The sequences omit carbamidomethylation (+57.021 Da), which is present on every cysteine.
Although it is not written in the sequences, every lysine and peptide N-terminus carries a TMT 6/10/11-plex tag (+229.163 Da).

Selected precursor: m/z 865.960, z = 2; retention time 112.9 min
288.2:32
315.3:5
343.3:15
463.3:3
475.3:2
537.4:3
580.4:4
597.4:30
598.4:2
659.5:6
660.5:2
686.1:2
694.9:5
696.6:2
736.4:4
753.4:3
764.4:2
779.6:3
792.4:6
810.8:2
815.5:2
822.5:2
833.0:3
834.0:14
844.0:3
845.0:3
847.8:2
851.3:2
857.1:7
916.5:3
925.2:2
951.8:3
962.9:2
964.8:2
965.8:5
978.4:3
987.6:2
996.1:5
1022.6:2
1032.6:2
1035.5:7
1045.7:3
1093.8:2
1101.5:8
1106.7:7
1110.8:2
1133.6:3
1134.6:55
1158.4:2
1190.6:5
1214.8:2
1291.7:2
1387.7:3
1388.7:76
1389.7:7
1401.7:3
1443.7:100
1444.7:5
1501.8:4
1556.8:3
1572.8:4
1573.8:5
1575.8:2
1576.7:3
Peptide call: LPTGGCYGVPPDLR 0.99
Modified residues: only the fixed ones | Chemical formula: C74[13C]4H124N19[15N]O22S | Intensity explained: 74% | Bond coverage: 10 of 13 | Protein match: Integrin alpha-4 (ITGA4, P13612) | Position in protein: 160-173 | Organism: Homo sapiens | Residues whose order the peaks leave open: G5-C6, P10-D12
Fragment ions:
288.2	y2
597.4	y5
753.4	y7
916.5	y8
1133.6	y10
1190.6	y11
1291.7	y12
1388.7	y13
694.9	y13++
343.3	b1
598.4	b4
815.5	b6
978.4	b7
1035.5	b8
1134.6	b9
1443.7	b12
1556.8	b13
736.4	y7-NH3
315.3	a1
1106.7	a9
857.1	parent-H2O++
1389.7	y13 13C
1444.7	b12 13C

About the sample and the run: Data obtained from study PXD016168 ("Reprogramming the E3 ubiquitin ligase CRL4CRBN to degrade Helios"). The sample was sourced from Homo sapiens. Recorded for this sample: run type: fraction series; strain: Jurkat; material: cells; health: T-cell acute lymphoblastic leukemia cell line; time: 4 hours; tmt channels: vehicle (DMSO) x3, ALV1 1 µM, ALV2 1 µM; fraction: 9. Protein digestion was performed with trypsin. The instrument was Orbitrap Fusion Lumos, and the fragmentation method was CID. Fragment masses are of low resolution, good to about 0.5 m/z.